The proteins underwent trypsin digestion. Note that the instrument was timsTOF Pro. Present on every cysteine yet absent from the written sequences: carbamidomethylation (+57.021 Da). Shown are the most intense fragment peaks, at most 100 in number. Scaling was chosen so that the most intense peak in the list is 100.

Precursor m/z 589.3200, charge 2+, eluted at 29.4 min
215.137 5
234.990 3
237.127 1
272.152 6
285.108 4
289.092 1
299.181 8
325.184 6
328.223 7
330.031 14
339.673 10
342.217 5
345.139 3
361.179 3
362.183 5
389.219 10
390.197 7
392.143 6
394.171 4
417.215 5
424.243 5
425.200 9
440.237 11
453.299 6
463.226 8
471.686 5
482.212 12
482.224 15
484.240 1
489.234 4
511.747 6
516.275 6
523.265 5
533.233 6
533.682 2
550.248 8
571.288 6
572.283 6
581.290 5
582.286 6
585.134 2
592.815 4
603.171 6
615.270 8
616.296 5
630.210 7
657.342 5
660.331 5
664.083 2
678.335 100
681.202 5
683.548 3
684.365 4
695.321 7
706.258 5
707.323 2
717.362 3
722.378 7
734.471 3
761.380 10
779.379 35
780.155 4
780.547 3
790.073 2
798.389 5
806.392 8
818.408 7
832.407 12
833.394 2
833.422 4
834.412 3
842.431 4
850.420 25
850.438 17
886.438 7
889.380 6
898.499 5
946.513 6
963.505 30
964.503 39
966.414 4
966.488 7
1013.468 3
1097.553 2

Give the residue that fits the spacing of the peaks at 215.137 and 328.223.
Subtraction gives 113.086, which matches the residue mass of leucine or isoleucine (L/I) (113.084).

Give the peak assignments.
mz,ion
215.14,b2
328.22,b3
339.67,y6 2+
390.20,y7 2+
425.20,y3
482.22,y4
581.29,y5
660.33,y6-H2O
678.34,y6
761.38,y7-H2O
779.38,y7
832.41,y8-H2O
833.39,y8-NH3
850.44,y8
898.50,b9-H2O
963.51,y9

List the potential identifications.
1) TLIATPVGYDK: 99%